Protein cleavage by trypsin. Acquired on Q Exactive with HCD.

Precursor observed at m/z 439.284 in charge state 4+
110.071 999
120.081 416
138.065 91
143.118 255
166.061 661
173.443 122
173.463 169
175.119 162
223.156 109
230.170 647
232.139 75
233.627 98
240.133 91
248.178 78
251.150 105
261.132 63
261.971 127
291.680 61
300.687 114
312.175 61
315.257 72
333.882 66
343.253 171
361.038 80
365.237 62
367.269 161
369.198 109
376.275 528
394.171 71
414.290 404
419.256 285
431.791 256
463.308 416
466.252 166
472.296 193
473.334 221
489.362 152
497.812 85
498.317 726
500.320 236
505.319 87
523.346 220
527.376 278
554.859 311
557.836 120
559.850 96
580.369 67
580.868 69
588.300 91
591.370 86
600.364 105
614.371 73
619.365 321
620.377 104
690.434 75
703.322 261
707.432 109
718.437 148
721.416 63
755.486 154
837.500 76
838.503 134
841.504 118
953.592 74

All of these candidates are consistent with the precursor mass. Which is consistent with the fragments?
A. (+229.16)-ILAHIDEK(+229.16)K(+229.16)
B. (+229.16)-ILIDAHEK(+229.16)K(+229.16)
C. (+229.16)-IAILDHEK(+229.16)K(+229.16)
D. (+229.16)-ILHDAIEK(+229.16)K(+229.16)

The peptide is (+229.16)-IAILDHEK(+229.16)K(+229.16) (C). b and y ions matched: 6 for A, 7 for B, 11 for C and 4 for D.

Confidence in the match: 99%
Interpreted peaks: 110.071 immonium H; 230.170 intact tag; 376.275 y1; 414.290 b2; 527.376 b3; 431.791 y3 2+; 500.320 y4 2+; 343.253 b1; 367.269 y2 2+; 755.486 b5; 557.836 y5 2+; 614.371 y6 2+; 315.257 a1; 333.882 y4 3+